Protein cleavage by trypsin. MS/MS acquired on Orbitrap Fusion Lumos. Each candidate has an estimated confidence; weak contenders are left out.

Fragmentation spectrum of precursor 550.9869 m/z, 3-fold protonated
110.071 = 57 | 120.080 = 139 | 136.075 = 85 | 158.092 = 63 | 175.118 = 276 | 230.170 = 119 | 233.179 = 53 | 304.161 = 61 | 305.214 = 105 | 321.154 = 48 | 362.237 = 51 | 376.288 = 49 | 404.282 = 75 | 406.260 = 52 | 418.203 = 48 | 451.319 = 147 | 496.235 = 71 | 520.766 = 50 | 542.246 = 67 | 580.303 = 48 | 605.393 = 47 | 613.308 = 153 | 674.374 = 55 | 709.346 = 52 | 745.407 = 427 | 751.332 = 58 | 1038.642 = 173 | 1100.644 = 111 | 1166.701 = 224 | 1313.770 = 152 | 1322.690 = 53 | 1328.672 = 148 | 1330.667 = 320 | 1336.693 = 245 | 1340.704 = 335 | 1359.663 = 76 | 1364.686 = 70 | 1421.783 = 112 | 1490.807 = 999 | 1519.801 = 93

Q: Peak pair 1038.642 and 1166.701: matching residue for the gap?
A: The difference is 128.059, which corresponds to glutamine (Q), residue mass 128.059.

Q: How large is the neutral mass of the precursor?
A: Neutral mass = 3 × (m/z − 1.00728) = 1649.939 Da.

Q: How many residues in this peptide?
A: Length: 8 residues.

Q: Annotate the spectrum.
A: 120.080 is Imm-F; 136.075 is Imm-Y; 158.092 is y1-NH3; 175.118 is y1; 305.214 is tag ion; 321.154 is y2-NH3; 406.260 is b1; 613.308 is y4; 1038.642 is b4; 1166.701 is b5; 1313.770 is b6

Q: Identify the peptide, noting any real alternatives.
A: [TMTpro]-TK[TMTpro]AEQFYR 99%

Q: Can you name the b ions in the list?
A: b1, b4, b5 and b6.